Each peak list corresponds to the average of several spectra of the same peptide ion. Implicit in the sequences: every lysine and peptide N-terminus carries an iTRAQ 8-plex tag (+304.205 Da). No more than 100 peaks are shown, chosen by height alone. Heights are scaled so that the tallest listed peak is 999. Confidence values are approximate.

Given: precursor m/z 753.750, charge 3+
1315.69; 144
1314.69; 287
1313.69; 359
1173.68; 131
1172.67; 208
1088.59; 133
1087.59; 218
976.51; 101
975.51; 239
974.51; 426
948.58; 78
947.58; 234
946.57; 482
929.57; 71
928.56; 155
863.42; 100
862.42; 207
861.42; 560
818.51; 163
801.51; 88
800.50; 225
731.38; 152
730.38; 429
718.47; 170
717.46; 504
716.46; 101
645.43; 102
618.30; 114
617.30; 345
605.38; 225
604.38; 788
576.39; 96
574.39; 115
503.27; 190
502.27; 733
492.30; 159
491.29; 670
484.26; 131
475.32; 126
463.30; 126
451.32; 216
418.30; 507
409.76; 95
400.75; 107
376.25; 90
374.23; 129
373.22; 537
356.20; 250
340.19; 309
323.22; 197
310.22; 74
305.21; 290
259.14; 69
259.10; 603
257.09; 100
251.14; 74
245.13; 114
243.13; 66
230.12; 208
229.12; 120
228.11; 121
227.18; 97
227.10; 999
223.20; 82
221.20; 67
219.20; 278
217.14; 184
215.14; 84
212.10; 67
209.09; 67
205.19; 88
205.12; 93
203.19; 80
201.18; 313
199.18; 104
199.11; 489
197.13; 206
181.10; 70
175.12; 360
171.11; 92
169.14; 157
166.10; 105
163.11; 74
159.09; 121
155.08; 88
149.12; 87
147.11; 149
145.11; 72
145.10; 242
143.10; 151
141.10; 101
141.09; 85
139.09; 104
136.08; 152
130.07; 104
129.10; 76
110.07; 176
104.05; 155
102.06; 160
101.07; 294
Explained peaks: 101.07 -> imm Q | 102.06 -> imm E | 104.05 -> imm M | 159.09 -> imm W | 171.11 -> internal-PT-CO | 175.12 -> y(1) | 181.10 -> internal-PT-H2O | 197.13 -> internal-LT-H2O | 199.11 -> internal-PT | 199.18 -> internal-LL-CO | 209.09 -> internal-PE-H2O | 212.10 -> internal-TQ-H2O | 215.14 -> internal-LT | 217.14 -> internal-LM-CO | 227.10 -> internal-PE | 227.18 -> internal-LL | 228.11 -> internal-PE isotope | 229.12 -> internal-LD | 230.12 -> internal-TQ | 243.13 -> internal-EI | 245.13 -> internal-LM | 259.14 -> y(2)-NH3 | 305.21 -> intact tag | 340.19 -> internal-PEI | 356.20 -> y(3)-NH3 | 373.22 -> y(3) | 374.23 -> y(3) isotope | 463.30 -> a(1) | 484.26 -> y(4)-H2O | 491.29 -> b(1) | 492.30 -> b(1) isotope | 502.27 -> y(4) | 503.27 -> y(4) isotope | 576.39 -> a(2) | 604.38 -> b(2) | 605.38 -> b(2) isotope | 617.30 -> y(5) | 618.30 -> y(5) isotope | 717.46 -> b(3) | 718.47 -> b(3) isotope | 730.38 -> y(6) | 731.38 -> y(6) isotope | 800.50 -> b(4)-H2O | 801.51 -> b(4)-H2O isotope | 818.51 -> b(4) | 861.42 -> y(7) | 862.42 -> y(7) isotope | 863.42 -> y(7) 2nd isotope | 928.56 -> b(5)-H2O | 929.57 -> b(5)-H2O isotope | 946.57 -> b(5) | 947.58 -> b(5) isotope | 948.58 -> b(5) 2nd isotope | 974.51 -> y(8) | 975.51 -> y(8) isotope | 976.51 -> y(8) 2nd isotope | 1087.59 -> y(9) | 1088.59 -> y(9) isotope | 1172.67 -> b(7) | 1173.68 -> b(7) isotope | 1313.69 -> y(11) | 1314.69 -> y(11) isotope | 1315.69 -> y(11) 2nd isotope
ID: WLLTQPEILMLDEPTR
Confidence in the match: 99%
PTMs: only the fixed ones
Calculated monoisotopic mass: 2258.2287 Da
Matched intensity: 74%
Source protein: Galactose/methyl galactoside import ATP-binding protein MglA (mglA, P0AAG8)

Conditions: The material is from Escherichia coli. Fragmentation = HCD.